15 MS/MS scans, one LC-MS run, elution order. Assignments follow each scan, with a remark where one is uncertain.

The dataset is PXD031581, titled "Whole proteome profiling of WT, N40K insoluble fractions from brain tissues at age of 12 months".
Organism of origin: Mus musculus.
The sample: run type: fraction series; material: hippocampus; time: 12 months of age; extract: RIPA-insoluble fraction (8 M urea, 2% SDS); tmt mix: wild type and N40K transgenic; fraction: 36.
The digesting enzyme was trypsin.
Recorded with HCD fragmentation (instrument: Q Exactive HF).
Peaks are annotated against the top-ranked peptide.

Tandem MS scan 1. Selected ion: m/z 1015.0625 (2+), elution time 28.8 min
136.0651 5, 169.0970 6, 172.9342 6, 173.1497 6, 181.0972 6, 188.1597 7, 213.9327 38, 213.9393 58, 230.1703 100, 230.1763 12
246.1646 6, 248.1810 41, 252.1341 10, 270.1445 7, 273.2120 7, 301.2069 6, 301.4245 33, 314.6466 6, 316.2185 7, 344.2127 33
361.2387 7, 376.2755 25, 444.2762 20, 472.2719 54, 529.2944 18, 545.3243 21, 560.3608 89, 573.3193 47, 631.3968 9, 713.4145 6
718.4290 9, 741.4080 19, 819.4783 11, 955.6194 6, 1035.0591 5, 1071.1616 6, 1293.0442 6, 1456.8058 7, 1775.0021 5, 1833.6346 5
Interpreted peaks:
y1 +K(+229.16): 376.2755
y3 +PS: 560.3608
y4 +A: 631.3968
y5 +S: 718.4290
y6 +T: 819.4783
b1 +(+229.16)-N: 344.2127
b2 +Q: 472.2719
b3 +T: 573.3193
b5 +PA: 741.4080
a1: 316.2185
a2: 444.2762
a3: 545.3243
a5: 713.4145
int(PA): 169.0970
int(TPA-H2O): 252.1341
int(TPA): 270.1445
intact tag: 230.1703
Potential peptides:
- (+229.16)-NQTPAPTAAQTSAPSK(+229.16) at M+1 [confident, 98%]

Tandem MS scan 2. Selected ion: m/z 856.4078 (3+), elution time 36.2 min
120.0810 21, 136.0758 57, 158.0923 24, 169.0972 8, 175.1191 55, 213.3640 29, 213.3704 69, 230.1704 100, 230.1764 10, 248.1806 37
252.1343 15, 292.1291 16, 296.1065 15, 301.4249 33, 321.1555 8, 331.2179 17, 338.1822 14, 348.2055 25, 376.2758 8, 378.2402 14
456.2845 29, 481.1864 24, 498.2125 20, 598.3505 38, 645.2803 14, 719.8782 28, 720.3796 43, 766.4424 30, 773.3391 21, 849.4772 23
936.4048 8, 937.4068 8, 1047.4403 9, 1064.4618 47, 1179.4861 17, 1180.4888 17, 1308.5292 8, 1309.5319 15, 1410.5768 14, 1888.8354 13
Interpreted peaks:
y1 +R: 175.1191
y2 +Y: 338.1822
y3 +C(+57.02): 498.2125
y4 +F: 645.2803
y5 +Q: 773.3391
y6 +Y: 936.4048
y7 +Q: 1064.4618
y8 +D: 1179.4861
y9 +E: 1308.5292
b1 +(+229.16)-T: 331.2179
y1-NH3: 158.0923
y2-NH3: 321.1555
y3-NH3: 481.1864
y7-NH3: 1047.4403
b3-NH3: 598.3505
b4-NH3(2+): 348.2055
b5-NH3: 766.4424
int(PA): 169.0972
int(QY): 292.1291
immonium F: 120.0810
immonium Y: 136.0758
intact tag: 230.1704
y6 13C: 937.4068
y8 13C: 1180.4888
y9 13C: 1309.5319
Potential peptides:
- (+229.16)-TQRPAM(+15.99)VQTEDQYQFC(+57.02)YR at M+1 [fairly confident, 90%]
- (+229.16)-TQRP(+15.99)AMVQTEDQYQFC(+57.02)YR at M+1 [doubtful, 5%]
The peaks do not settle the modification site.

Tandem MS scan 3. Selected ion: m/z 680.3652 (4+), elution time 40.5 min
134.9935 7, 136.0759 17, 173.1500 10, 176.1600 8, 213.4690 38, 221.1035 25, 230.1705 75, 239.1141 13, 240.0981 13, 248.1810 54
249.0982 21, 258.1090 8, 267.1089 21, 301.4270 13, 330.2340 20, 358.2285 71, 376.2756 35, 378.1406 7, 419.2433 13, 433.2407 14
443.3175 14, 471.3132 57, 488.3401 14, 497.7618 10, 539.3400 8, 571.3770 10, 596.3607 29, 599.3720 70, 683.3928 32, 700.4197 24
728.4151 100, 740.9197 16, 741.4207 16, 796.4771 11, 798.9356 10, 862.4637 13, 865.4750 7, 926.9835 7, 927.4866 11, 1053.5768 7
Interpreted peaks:
y1 +K(+229.16): 376.2756
y2 +Y: 539.3400
y3 +G: 596.3607
y4 +S: 683.3928
y5 +L: 796.4771
y7 +EQ: 1053.5768
y11(2+): 740.9197
y13(2+) +QD: 862.4637
y14(2+) +E: 926.9835
b1 +(+229.16)-Q: 358.2285
b2 +I: 471.3132
b3 +Q: 599.3720
b4 +E: 728.4151
b5 +H: 865.4750
b5(2+): 433.2407
b6(2+) +E: 497.7618
a1: 330.2340
a2: 443.3175
a3: 571.3770
a4: 700.4197
int(EH-CO): 239.1141
int(QE-H2O): 240.0981
int(EH-H2O): 249.0982
int(QE): 258.1090
int(EH): 267.1089
immonium Y: 136.0759
intact tag: 230.1705
y11(2+) 13C: 741.4207
y14(2+) 13C: 927.4866
Potential peptides:
- (+229.16)-QIQEHEQDSALREQLSGYK(+229.16) at M+1 [confident, 99%]

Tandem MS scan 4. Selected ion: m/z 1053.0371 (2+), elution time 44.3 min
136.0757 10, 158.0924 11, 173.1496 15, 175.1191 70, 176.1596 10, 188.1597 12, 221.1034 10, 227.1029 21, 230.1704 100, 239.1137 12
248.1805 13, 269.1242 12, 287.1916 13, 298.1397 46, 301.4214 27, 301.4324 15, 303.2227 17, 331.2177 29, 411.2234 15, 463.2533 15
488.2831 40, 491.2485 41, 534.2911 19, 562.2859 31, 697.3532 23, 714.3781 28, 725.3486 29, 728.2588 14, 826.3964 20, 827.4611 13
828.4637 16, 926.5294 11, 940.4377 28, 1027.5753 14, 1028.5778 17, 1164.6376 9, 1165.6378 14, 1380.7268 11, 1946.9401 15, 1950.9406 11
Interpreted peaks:
y1 +R: 175.1191
y4 +ALE: 488.2831
y6 +PE: 714.3781
y7 +L: 827.4611
y8 +V: 926.5294
y9 +T: 1027.5753
y10 +H: 1164.6376
b1 +(+229.16)-T: 331.2177
b2 +C(+57.02): 491.2485
b3 +A: 562.2859
b4 +Y: 725.3486
b5 +T: 826.3964
b6 +N: 940.4377
y1-NH3: 158.0924
y6-NH3: 697.3532
a1: 303.2227
a2: 463.2533
a3: 534.2911
int(HT-H2O): 221.1034
int(PE): 227.1029
int(HT): 239.1137
int(PEA): 298.1397
int(LPEA): 411.2234
immonium Y: 136.0757
intact tag: 230.1704
y7 13C: 828.4637
y9 13C: 1028.5778
y10 13C: 1165.6378
Potential peptides:
- (+229.16)-TC(+57.02)AYTNHTVLPEALER at M+1 [fairly confident, 85%]

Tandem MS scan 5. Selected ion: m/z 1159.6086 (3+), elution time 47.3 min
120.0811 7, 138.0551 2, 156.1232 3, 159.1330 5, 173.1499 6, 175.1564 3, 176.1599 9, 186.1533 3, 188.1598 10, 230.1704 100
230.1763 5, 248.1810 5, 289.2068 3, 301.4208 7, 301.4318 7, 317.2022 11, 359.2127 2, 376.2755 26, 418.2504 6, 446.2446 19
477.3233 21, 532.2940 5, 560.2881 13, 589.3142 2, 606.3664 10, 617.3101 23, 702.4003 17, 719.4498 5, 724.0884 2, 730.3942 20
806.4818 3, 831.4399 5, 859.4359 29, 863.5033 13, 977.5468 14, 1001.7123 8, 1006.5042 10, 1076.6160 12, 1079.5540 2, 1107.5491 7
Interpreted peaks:
y1 +K(+229.16): 376.2755
y2 +T: 477.3233
y3 +E: 606.3664
y4 +L: 719.4498
y5 +S: 806.4818
y6 +G: 863.5033
y7 +N: 977.5468
y8 +V: 1076.6160
b1 +(+229.16)-S: 317.2022
b2 +E: 446.2446
b3 +N: 560.2881
b4 +G: 617.3101
b5 +L: 730.3942
b6 +E: 859.4359
b7 +F: 1006.5042
b8 +T: 1107.5491
a1: 289.2068
a2: 418.2504
a3: 532.2940
a4: 589.3142
a5: 702.4003
a6: 831.4399
a8: 1079.5540
immonium F: 120.0811
intact tag: 230.1704
Potential peptides:
- (+229.16)-SENGLEFTSSGSANTETTK(+229.16)VNGSLETK(+229.16) at M+1 [fairly confident, 95%]

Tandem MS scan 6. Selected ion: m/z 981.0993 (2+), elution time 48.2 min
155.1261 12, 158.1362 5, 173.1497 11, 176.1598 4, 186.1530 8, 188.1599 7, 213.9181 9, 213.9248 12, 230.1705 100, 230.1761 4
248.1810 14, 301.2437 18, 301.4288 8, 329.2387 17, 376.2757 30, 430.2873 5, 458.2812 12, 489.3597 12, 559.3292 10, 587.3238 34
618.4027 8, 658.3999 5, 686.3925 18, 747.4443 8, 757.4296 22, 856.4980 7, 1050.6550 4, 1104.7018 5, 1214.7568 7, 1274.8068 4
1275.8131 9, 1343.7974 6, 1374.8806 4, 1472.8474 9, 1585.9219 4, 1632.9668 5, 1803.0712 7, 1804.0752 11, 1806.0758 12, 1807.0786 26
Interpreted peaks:
y1 +K(+229.16): 376.2757
y2 +I: 489.3597
y3 +E: 618.4027
y4 +E: 747.4443
y5 +K(+229.16): 1104.7018
y7 +AV: 1274.8068
b1 +(+229.16)-V: 329.2387
b2 +E: 458.2812
b3 +E: 587.3238
b4 +V: 686.3925
b5 +A: 757.4296
b6 +V: 856.4980
a1: 301.2437
a2: 430.2873
a3: 559.3292
a4: 658.3999
intact tag: 230.1705
y7 13C: 1275.8131
Potential peptides:
- (+229.16)-VEEVAVK(+229.16)EEIK(+229.16) at M+1 [confident, 99%]

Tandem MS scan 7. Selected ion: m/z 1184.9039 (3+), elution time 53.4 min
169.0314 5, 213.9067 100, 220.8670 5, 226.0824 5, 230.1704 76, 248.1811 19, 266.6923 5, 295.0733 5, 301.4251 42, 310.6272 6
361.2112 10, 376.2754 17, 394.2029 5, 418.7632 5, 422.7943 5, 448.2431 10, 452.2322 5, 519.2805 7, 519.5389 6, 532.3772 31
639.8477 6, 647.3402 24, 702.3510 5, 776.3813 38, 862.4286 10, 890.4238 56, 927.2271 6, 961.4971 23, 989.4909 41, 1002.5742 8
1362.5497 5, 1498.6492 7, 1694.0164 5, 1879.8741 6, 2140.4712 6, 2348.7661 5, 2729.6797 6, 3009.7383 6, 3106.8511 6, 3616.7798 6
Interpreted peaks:
y1 +K(+229.16): 376.2754
y2 +R: 532.3772
y2(2+): 266.6923
y8(2+): 639.8477
b1 +(+229.16)-M: 361.2112
b2 +S: 448.2431
b3 +A: 519.2805
b4 +Q: 647.3402
b5 +E: 776.3813
b6 +N: 890.4238
b7 +V: 989.4909
a6: 862.4286
a7: 961.4971
intact tag: 230.1704
Potential peptides:
- (+229.16)-MSAQENVPVM(+15.99)NGVAGPDSEDYNPWADRK(+229.16) at M+1 [doubtful, 35%]
- (+229.16)-MSAQENVPVM(+15.99)N(+0.98)GVAGPDSEDYNPWADRK(+229.16) [doubtful, 30%]
- (+229.16)-MSAQENVP(+15.99)VMNGVAGPDSEDYNPWADRK(+229.16) at M+1 [doubtful, 10%]
- (+229.16)-MSAQENVPVMNGVAGP(+15.99)DSEDYNPWADRK(+229.16) at M+1 [doubtful, 10%]

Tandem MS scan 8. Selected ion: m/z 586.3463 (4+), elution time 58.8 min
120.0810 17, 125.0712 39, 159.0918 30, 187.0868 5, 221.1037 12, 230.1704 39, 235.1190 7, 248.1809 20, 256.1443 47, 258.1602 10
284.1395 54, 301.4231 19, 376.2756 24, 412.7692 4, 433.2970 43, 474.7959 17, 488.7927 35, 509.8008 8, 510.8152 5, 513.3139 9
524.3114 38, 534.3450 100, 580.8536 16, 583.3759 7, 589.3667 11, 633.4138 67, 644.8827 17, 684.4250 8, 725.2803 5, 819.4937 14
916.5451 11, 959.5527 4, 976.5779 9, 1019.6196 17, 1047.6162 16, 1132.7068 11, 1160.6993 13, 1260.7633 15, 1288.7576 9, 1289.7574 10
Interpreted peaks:
y1 +K(+229.16): 376.2756
y2 +G: 433.2970
y3 +T: 534.3450
y4 +V: 633.4138
y5 +W: 819.4937
y6 +P: 916.5451
b6: 976.5779
b6(2+): 488.7927
b7 +A: 1047.6162
b7(2+): 524.3114
b8 +L: 1160.6993
b8(2+): 580.8536
b9 +Q: 1288.7576
b9(2+): 644.8827
b3-NH3: 583.3759
b4-NH3: 684.4250
b6-NH3: 959.5527
a7: 1019.6196
a8: 1132.7068
a9: 1260.7633
int(HP): 235.1190
int(PW-CO): 256.1443
int(PW): 284.1395
immonium F: 120.0810
immonium W: 159.0918
intact tag: 230.1704
b9 13C: 1289.7574
Potential peptides:
- (+229.16)-RLTTFQALQHPWVTGK(+229.16) at M+1 [confident, 99%]

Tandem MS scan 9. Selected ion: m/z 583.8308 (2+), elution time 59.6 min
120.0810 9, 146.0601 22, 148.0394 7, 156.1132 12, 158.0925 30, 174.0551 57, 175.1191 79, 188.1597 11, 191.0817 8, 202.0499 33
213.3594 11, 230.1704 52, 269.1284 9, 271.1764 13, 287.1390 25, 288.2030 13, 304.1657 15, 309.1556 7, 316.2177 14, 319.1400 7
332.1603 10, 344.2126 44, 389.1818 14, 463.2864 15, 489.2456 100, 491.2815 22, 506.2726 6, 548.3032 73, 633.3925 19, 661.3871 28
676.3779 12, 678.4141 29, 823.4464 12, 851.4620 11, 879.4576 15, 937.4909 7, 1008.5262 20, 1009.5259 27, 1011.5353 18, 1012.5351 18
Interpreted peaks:
y1 +R: 175.1191
y2 +L: 288.2030
y3 +W(+31.99): 506.2726
y5 +GI: 676.3779
y6 +F: 823.4464
b1 +(+229.16)-N: 344.2126
b2 +F: 491.2815
b3 +G: 548.3032
b4 +I: 661.3871
b5 +W(+31.99): 879.4576
y1-NH3: 158.0925
y2-NH3: 271.1764
y3-NH3: 489.2456
a1: 316.2177
a2: 463.2864
a4: 633.3925
a5: 851.4620
int(IW(+31.99)-CO): 304.1657
int(IW(+31.99)): 332.1603
int(GIW(+31.99)): 389.1818
immonium F: 120.0810
intact tag: 230.1704
Potential peptides:
- (+229.16)-NFGIW(+31.99)LR [fairly confident, 90%]

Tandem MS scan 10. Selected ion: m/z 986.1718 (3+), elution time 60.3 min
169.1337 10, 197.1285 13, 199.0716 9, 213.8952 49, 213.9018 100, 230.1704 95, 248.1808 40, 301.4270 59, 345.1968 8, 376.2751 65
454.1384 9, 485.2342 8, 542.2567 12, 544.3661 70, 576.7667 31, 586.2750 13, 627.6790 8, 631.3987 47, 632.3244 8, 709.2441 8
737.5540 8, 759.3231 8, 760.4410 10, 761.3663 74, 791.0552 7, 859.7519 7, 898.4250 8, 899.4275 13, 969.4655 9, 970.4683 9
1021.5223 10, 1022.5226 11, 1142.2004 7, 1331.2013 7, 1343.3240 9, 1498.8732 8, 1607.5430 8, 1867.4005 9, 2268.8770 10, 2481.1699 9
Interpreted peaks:
y1 +K(+229.16): 376.2751
y3 +PA: 544.3661
y4 +S: 631.3987
y5 +E: 760.4410
y7 +TC(+57.02): 1021.5223
b1 +(+229.16)-D: 345.1968
b3 +WT: 632.3244
b4 +E: 761.3663
b5 +H: 898.4250
b6 +A: 969.4655
b6(2+): 485.2342
b7(2+) +N: 542.2567
b8-H2O(2+): 576.7667
intact tag: 230.1704
b5 13C: 899.4275
b6 13C: 970.4683
y7 13C: 1022.5226
Potential peptides:
- (+229.16)-DWTEHANSPVIINEVTC(+57.02)ESPAK(+229.16) at M+1 [fairly confident, 90%]

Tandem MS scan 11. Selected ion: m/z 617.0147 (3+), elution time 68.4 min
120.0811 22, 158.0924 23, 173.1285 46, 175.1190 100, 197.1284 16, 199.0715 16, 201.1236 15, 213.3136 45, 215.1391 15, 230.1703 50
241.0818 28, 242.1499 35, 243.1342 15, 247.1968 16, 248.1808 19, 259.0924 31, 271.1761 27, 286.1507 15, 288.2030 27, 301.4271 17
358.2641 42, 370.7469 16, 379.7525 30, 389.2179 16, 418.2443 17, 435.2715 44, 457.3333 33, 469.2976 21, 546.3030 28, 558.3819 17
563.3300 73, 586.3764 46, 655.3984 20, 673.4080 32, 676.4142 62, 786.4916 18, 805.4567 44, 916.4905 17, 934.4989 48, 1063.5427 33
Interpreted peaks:
y1 +R: 175.1190
y2 +L: 288.2030
y3 +F: 435.2715
y4 +Q: 563.3300
y5 +I: 676.4142
y6 +E: 805.4567
y7 +E: 934.4989
y8 +E: 1063.5427
b1 +(+229.16)-K: 358.2641
b2 +V: 457.3333
b3 +E: 586.3764
b4 +S: 673.4080
b5 +L: 786.4916
y1-NH3: 158.0924
y2-NH3: 271.1761
y3-NH3: 418.2443
y4-NH3: 546.3030
y7-H2O: 916.4905
b4-H2O: 655.3984
a3: 558.3819
int(SL-CO): 173.1285
int(SL): 201.1236
int(LE-CO): 215.1391
int(EE-H2O): 241.0818
int(IQ): 242.1499
int(LE): 243.1342
int(EE): 259.0924
int(IQF): 389.2179
immonium F: 120.0811
intact tag: 230.1703
Potential peptides:
- (+229.16)-KVESLEEEIQFLR [leaning, 75%]
- K(+229.16)VESLEEEIQFLR [doubtful, 20%]
The peaks do not settle the modification site.

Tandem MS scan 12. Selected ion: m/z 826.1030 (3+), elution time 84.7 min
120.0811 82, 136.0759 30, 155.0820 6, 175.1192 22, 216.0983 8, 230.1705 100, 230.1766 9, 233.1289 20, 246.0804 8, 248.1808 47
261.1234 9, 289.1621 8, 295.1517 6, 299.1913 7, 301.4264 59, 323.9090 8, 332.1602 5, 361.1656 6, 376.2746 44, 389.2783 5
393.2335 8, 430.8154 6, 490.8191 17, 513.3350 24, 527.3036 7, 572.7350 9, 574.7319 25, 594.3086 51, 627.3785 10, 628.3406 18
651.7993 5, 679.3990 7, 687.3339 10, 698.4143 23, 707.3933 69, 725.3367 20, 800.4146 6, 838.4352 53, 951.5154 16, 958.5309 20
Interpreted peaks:
y1 +K(+229.16): 376.2746
y2 +H: 513.3350
y3 +N: 627.3785
y4 +A: 698.4143
y6 +PY: 958.5309
b1 +(+229.16)-Y: 393.2335
b3 +SN: 594.3086
b4 +I: 707.3933
b5 +M: 838.4352
b6 +I: 951.5154
a4: 679.3990
int(SQ): 216.0983
int(PY-CO): 233.1289
int(PY): 261.1234
int(PYA): 332.1602
immonium F: 120.0811
immonium Y: 136.0759
intact tag: 230.1705
Potential peptides:
- (+229.16)-YSNIMISQFGFPYANHK(+229.16) at M+1 [confident, 98%]

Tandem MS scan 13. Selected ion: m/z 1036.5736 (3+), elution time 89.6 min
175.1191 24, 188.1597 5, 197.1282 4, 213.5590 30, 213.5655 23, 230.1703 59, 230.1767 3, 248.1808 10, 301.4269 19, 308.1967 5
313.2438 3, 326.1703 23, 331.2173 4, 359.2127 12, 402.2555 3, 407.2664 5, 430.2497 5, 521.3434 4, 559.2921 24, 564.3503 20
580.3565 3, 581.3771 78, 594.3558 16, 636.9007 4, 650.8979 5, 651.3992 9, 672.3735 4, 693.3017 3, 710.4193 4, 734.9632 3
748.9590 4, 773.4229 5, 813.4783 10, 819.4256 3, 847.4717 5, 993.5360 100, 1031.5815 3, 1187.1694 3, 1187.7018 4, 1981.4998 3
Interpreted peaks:
y1 +R: 175.1191
y5: 581.3771
y6 +E: 710.4193
y9 +PGE: 993.5360
b1 +(+229.16)-E: 359.2127
b2 +A: 430.2497
b3 +E: 559.2921
b4 +L: 672.3735
b5 +T: 773.4229
b7 +GK(+229.16): 1187.7018
b7(2+): 594.3558
b8(2+) +L: 650.8979
b10(2+) +PV: 748.9590
b11(2+) +E: 813.4783
y5-NH3: 564.3503
a1: 331.2173
a2: 402.2555
int(PV): 197.1282
int(PPI): 308.1967
int(PVE): 326.1703
int(PPIV): 407.2664
intact tag: 230.1703
b8(2+) 13C: 651.3992
Potential peptides:
- (+229.16)-EAELTGK(+229.16)LPVEYPLDPGEEPPIVR at M+1 [confident, 99%]

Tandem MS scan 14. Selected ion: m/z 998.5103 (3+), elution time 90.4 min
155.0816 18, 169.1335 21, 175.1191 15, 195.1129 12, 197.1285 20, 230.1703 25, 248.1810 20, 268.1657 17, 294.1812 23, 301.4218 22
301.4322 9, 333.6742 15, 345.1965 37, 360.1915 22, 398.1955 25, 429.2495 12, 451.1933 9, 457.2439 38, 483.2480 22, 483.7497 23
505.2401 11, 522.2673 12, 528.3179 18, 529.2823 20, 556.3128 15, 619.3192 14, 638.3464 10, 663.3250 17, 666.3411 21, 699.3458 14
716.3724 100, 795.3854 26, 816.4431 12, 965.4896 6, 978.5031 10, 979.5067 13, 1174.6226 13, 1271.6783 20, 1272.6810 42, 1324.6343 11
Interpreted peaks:
y1 +R: 175.1191
y4 +PSY: 522.2673
y5 +P: 619.3192
y6 +P: 716.3724
y8 +YV: 978.5031
y10 +PV: 1174.6226
y11 +P: 1271.6783
b1 +(+229.16)-D: 345.1965
b3 +PS: 529.2823
b4 +H: 666.3411
b4(2+): 333.6742
b5 +E: 795.3854
b5(2+): 398.1955
b7 +LG: 965.4896
b7(2+): 483.2480
b10 +MLD: 1324.6343
y4-NH3: 505.2401
y6-NH3: 699.3458
a4: 638.3464
int(PG): 155.0816
int(PV-CO): 169.1335
int(PP): 195.1129
int(PV): 197.1285
int(PGL): 268.1657
int(PPV): 294.1812
int(PVY): 360.1915
int(PSHE): 451.1933
int(PPVY): 457.2439
int(PPVYV): 556.3128
intact tag: 230.1703
b7(2+) 13C: 483.7497
y8 13C: 979.5067
y11 13C: 1272.6810
Potential peptides:
- (+229.16)-DPSHELGMLDPGLEPPVYVPPPSYR at M+2 [confident, 99%]

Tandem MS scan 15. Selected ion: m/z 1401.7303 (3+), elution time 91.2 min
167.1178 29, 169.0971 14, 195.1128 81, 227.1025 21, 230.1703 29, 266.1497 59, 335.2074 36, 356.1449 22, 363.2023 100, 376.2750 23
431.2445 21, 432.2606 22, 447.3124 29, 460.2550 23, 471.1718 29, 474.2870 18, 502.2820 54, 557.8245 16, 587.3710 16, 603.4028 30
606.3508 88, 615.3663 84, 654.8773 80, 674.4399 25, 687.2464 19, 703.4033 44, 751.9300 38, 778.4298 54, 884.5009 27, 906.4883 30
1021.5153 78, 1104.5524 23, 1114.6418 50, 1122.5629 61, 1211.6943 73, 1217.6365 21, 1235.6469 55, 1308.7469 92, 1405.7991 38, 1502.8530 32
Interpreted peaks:
y1 +K(+229.16): 376.2750
y2 +A: 447.3124
y4 +GV: 603.4028
y5 +A: 674.4399
y10: 1114.6418
y10(2+): 557.8245
y11 +P: 1211.6943
y11(2+): 606.3508
y12 +P: 1308.7469
y12(2+): 654.8773
y13 +P: 1405.7991
y13(2+): 703.4033
y14 +P: 1502.8530
y14(2+): 751.9300
y17(2+) +PPA: 884.5009
b2 +(+229.16)-SN: 431.2445
b3 +A: 502.2820
b4 +L: 615.3663
b5 +Y: 778.4298
b6 +Q: 906.4883
b7 +D: 1021.5153
b8 +T: 1122.5629
b9 +L: 1235.6469
b8-H2O: 1104.5524
b9-H2O: 1217.6365
a3: 474.2870
a4: 587.3710
int(PP-CO): 167.1178
int(PA): 169.0971
int(PP): 195.1128
int(PE): 227.1025
int(PPA): 266.1497
int(PEE): 356.1449
int(PPPA): 363.2023
int(PPPAP): 460.2550
int(PEED): 471.1718
int(PEEDTD): 687.2464
intact tag: 230.1703
Potential peptides:
- (+229.16)-SNALYQDTLPEEDTDGFVIPPPAPPPPPGSAQAGVAK(+229.16) at M+1 [confident, 99%]